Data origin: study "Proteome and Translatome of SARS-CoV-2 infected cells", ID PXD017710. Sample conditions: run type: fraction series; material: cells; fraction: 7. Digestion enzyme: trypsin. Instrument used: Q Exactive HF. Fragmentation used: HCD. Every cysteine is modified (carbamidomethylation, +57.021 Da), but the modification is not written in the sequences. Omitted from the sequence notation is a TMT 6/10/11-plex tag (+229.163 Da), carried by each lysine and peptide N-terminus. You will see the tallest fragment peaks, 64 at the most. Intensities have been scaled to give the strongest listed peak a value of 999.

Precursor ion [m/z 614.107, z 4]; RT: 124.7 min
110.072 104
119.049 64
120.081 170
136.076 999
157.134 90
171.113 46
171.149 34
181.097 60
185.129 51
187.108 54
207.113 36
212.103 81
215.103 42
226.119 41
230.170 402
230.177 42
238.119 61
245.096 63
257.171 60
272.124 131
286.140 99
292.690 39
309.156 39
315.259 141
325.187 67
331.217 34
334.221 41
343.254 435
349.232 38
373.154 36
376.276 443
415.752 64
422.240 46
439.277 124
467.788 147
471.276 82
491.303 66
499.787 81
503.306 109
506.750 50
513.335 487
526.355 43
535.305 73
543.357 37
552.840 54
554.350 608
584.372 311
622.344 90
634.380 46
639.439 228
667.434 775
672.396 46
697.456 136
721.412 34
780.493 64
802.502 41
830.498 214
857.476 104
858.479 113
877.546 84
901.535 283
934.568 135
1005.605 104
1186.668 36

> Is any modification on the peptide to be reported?
Yes, namely oxidation on M15.

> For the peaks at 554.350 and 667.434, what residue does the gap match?
The gap comes to 113.084. The residue that fits is leucine or isoleucine (L/I), residue mass 113.084.

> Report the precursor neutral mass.
Neutral mass: 2452.399 Da; formula: (m/z − 1.00728) × 4.

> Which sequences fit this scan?
IPNIYAIGDVVAGPM[Oxidation]LAHK
How sure: confident

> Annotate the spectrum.
imm(Y) at 136.076, b4 at 667.434, b3 at 554.350, y2 at 513.335, y1 at 376.276, b1 at 343.254, whole tag at 230.170, y3 at 584.372, b6 at 901.535, a4 at 639.439, b5 at 830.498, y7-CH4SO 2+ at 467.788, a1 at 315.259, y4 at 697.456, y7-CH4SO at 934.568, int GDV at 272.124, y6-CH4SO 2+ at 439.277, y8-CH4SO 2+ at 503.306, imm(H) at 110.072, y8-CH4SO at 1005.605, int IGD at 286.140, int AI-CO at 157.134, y6-CH4SO at 877.546, y6 2+ at 471.276, int PN at 212.103, y7 2+ at 499.787, y8 2+ at 535.305, int PNI at 325.187, y5-CH4SO at 780.493, int PM[Oxidation] at 245.096, y2 2+ at 257.171, int DV-CO at 187.108, int AI at 185.129, y10 2+ at 634.380, int IG at 171.113, a3 at 526.355, int DV at 215.103, int AGP at 226.119, a5 at 802.502, y3 2+ at 292.690, y4 2+ at 349.232, b9 at 1186.668, int AGPM[Oxidation] at 373.154